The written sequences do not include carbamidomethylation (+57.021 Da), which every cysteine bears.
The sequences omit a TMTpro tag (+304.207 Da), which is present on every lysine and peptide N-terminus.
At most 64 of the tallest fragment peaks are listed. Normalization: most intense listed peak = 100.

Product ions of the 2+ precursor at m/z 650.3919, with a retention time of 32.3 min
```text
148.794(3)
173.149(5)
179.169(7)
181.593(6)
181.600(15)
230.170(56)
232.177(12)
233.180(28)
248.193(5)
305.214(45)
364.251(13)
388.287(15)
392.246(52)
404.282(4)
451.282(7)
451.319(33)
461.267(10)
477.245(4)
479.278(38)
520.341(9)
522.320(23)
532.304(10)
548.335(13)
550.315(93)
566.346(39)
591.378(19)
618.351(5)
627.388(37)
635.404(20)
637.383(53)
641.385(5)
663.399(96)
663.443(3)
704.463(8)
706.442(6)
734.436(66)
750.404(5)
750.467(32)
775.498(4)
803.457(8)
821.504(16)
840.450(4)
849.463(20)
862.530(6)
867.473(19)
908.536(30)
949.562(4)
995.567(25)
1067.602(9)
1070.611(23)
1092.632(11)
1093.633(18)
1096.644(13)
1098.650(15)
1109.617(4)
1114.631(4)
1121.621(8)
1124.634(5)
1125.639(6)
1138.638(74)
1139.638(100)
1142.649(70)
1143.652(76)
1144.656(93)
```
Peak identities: whole tag = 305.214 | a1 = 364.251 | b1 = 392.246 | a2 = 451.282 | y1 = 451.319 | b2-H2O = 461.267 | b2 = 479.278 | a3 = 522.320 | b3-H2O = 532.304 | y2-H2O = 548.335 | b3 = 550.315 | y2 = 566.346 | a4 = 635.404 | y3 = 637.383 | precursor-H2O++ = 641.385 | b4 = 663.399 | a5 = 706.442 | b5 = 734.436 | y4 = 750.467 | y5 = 821.504 | b6 = 849.463 | y6 = 908.536
Call: SSALAS[Formyl]K (very likely)
Modifications: formylation on S6; Molecular formula: C44[13C]14H100N10[15N]4O18; Theoretical neutral mass: 1298.7691 Da; Share of listed intensity explained: 46%; Backbone bonds with an ion: 6 of 6; Residues whose order the peaks leave open: none

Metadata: This sample is of Mus musculus origin. Sample details: material: liver; mixed channels: liver from 8 mouse strains (129S1/SvImJ, A/J, C57BL/6J, CAST/EiJ, NOD/ShiLtJ, NZO/HlLtJ, PWK/PhJ, WSB/EiJ). Proteins were proteolysed with trypsin. Acquisition details: instrument Orbitrap Eclipse, fragmentation HCD.